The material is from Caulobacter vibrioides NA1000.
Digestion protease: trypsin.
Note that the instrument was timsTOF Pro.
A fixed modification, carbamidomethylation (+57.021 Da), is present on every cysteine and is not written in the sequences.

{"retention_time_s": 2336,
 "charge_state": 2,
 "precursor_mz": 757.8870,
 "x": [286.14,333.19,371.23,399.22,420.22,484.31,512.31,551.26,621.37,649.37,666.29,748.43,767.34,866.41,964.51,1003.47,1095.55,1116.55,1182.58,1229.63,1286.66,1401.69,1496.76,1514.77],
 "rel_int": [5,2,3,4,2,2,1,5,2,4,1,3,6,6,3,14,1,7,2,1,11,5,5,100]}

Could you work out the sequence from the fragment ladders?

The precursor sits at m/z 757.8870 with charge 2+, so the neutral mass is 1513.759 Da.

The y ladder begins at 19.018 (water plus a proton) and is read from the C-terminus:
y2 333.19: +314.17 = a gap that may be K + W (this step gives no order)
y3 420.22: +87.03 = S
y4 551.26: +131.04 = M
y5 666.29: +115.03 = D
y6 767.34: +101.05 = T
y7 866.41: +99.07 = V
y8 1003.47: +137.06 = H
y9 1116.55: +113.08 = L/I
y10 1229.63: +113.08 = L/I
y11 1286.66: +57.03 = G
y12 1401.69: +115.03 = D
Last y -> MH+ (whole peptide): 113.08 = L/I

Beginning at a proton (1.007), read the b ions from the N-terminus:
b 286.14: +285.13 = a gap that may be E + R, or V + W (this step gives no order)
b 399.22: +113.08 = L/I
b 512.31: +113.09 = L/I
b 649.37: +137.06 = H
b 748.43: +99.06 = V
b 964.51: +216.08 = a gap that may be D + T, or E + S (this step gives no order)
b 1095.55: +131.04 = M
b 1182.58: +87.03 = S
From the final b ion to the whole peptide (MH+ minus water): 314.18 = a gap that may be K + W (this step gives no order)

These singly charged ions give only part of the sequence: LDGLLHVTDMS{314.17}. Any L could be I.

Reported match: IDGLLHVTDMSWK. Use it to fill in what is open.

314.17 Da is WK, whose residues add up to 314.174.
Calculated mass 1513.760 Da; observed 1513.759 Da.

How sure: 99%
Peaks accounted for:
ion	m/z
b3	286.14
y2	333.19
a4	371.23
b4	399.22
y3	420.22
a5	484.31
b5	512.31
y4	551.26
a6	621.37
b6	649.37
y5	666.29
b7	748.43
y6	767.34
y7	866.41
b9	964.51
y8	1003.47
b10	1095.55
y9	1116.55
b11	1182.58
y10	1229.63
y11	1286.66
y12	1401.69
precursor	1514.77